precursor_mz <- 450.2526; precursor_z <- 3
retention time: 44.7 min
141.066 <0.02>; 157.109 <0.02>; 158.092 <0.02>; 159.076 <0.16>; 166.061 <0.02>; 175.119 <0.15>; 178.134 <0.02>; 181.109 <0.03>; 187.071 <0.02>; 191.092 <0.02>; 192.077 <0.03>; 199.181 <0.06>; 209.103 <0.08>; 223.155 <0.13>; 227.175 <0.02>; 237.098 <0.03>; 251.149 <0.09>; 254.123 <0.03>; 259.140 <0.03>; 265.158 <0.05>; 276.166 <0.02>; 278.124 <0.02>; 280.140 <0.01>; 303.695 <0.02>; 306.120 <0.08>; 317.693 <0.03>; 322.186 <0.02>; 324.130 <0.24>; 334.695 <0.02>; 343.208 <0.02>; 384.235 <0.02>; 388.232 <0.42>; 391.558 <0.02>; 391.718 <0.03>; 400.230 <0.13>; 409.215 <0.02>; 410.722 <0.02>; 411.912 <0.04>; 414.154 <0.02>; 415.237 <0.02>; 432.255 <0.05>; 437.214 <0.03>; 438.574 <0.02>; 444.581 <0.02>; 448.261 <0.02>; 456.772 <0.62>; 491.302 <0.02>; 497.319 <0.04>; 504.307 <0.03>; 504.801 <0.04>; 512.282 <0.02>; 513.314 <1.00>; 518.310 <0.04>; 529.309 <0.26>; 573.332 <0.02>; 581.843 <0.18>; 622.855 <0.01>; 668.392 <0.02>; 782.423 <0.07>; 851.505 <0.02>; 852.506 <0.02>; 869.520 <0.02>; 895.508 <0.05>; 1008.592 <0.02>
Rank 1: DAHLLNRPGVTR
ID confidence: 99%
Modified residues: none
Elemental formula: C57H97N21O17
Calculated mass: 1347.7371 Da
Matched intensity: 90%
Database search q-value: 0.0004
Taxon: Cupriavidus metallidurans
Neutral mass: 1347.736 Da
Termini: one end was not made by the enzyme
Order not shown by the fragments: G9-V10
Assignments: 175.12 [y1]; 276.17 [y2]; 432.26 [y4]; 529.31 [y5]; 265.16 [y5++]; 343.21 [y6++]; 400.23 [y7++]; 456.77 [y8++]; 513.31 [y9++]; 581.84 [y10++]; 388.23 [y10+++]; 411.91 [y11+++]; 187.07 [b2]; 324.13 [b3]; 437.21 [b4]; 410.72 [b7++]; 157.11 [y1-H2O]; 158.09 [y1-NH3]; 259.14 [y2-NH3]; 512.28 [y5-NH3]; 334.70 [y6-NH3++]; 782.42 [y7-NH3]; 391.72 [y7-NH3++]; 895.51 [y8-NH3]; 448.26 [y8-NH3++]; 1008.59 [y9-NH3]; 504.31 [y9-H2O++]; 504.80 [y9-NH3++]; 573.33 [y10-NH3++]; 306.12 [b3-H2O]; 159.08 [a2]; 444.58 [prec-NH3+++]; 181.11 [AH-CO internal]; 199.18 [LL-CO internal]; 209.10 [AH internal]; 223.16 [HL-CO internal]; 227.18 [LL internal]; 251.15 [HL internal]; 322.19 [AHL internal]; 384.24 [LNR internal]; 497.32 [LLNR internal]

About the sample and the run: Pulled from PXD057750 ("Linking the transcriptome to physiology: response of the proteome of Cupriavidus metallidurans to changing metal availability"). Biological source: Cupriavidus metallidurans CH34. Peptides were generated by digestion with trypsin. Precursors were fragmented using HCD; instrument: Orbitrap Exploris 480.